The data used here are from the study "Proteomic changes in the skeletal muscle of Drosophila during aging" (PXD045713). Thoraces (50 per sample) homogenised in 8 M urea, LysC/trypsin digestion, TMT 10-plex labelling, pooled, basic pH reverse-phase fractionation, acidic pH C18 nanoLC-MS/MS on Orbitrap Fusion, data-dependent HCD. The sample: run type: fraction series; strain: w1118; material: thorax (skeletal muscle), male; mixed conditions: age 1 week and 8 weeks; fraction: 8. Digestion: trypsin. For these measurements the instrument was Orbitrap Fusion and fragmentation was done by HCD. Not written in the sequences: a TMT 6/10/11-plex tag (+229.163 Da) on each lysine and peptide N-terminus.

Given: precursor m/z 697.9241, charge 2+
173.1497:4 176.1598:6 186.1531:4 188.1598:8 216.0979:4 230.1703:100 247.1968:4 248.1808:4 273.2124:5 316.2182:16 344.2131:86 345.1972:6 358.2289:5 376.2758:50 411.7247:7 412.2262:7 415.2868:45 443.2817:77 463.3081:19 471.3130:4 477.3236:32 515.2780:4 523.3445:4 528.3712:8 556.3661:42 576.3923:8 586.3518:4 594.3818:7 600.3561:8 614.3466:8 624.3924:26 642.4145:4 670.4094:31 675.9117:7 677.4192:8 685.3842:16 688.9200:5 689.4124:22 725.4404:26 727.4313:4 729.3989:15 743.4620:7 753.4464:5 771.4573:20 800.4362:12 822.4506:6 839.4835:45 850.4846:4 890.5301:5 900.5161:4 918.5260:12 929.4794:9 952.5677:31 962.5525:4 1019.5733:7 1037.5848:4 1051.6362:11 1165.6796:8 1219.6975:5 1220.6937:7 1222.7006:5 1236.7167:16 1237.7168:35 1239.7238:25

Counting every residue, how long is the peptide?
The peptide is 8 residues long.

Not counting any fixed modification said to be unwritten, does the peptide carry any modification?
No modifications to list.

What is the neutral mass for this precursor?
Multiplying (m/z − 1.00728) by 2 gives a neutral mass of 1393.834 Da.

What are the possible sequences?
NVINTFTK
Confidence in the match: 99%

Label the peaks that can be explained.
216.0979 int NT
230.1703 tag ion
316.2182 a1
344.2131 b1
376.2758 y1
415.2868 a2
443.2817 b2
477.3236 y2
528.3712 a3
556.3661 b3
624.3924 y3
642.4145 a4
670.4094 b4
688.9200 p-H2O++
689.4124 p-NH3++
725.4404 y4
743.4620 a5
753.4464 b5-H2O
771.4573 b5
822.4506 y5-NH3
839.4835 y5
890.5301 a6
900.5161 b6-H2O
918.5260 b6
952.5677 y6
1019.5733 b7
1051.6362 y7
Probably mixed in: NNGVAHFLEHM(ox)AFK/3 at m/z 697.04, with b3 515.2780, y2 523.3445, y3 594.3818, b4 614.3466, b5 685.3842